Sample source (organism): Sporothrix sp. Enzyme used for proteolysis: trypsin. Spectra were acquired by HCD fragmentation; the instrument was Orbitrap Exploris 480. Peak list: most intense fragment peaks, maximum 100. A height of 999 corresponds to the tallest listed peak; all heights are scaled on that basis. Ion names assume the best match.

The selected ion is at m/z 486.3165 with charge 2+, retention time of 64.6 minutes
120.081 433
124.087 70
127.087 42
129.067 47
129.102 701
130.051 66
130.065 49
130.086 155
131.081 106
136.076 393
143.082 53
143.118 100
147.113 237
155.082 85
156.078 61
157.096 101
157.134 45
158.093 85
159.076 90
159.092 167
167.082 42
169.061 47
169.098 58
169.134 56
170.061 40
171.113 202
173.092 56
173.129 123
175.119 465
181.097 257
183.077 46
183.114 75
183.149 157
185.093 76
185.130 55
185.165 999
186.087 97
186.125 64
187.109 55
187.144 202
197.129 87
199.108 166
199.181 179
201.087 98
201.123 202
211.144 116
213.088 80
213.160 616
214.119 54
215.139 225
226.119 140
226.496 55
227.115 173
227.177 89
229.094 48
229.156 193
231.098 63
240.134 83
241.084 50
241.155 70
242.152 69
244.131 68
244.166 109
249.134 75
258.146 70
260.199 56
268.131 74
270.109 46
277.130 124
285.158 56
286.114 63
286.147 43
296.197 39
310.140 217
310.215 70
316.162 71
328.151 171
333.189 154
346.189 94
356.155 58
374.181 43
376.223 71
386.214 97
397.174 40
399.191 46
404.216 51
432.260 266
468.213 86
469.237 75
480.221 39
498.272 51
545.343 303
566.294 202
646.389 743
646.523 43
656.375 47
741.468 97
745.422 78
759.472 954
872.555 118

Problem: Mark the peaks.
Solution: [(175.119, "y1 +R"), (333.189, "y3 +SA"), (432.260, "y4 +V"), (545.343, "y5 +L"), (646.389, "y6 +T"), (759.472, "y7 +L"), (872.555, "y8 +L"), (213.160, "b2 +VL"), (158.093, "y1-NH3"), (316.162, "y3-NH3"), (741.468, "y7-H2O"), (185.165, "a2"), (240.134, "internal VSA-H2O"), (258.146, "internal VSA")]

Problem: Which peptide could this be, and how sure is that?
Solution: VLLTLVSAR
Est. probability: 99%

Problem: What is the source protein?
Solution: Eukaryotic translation initiation factor 3 subunit C (NIP1, A0ABP0CQI9, Sporothrix eucalyptigena), residues 297 to 305.

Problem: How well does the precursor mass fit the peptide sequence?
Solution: theoretical_mz=486.3160; error=+1.0 ppm.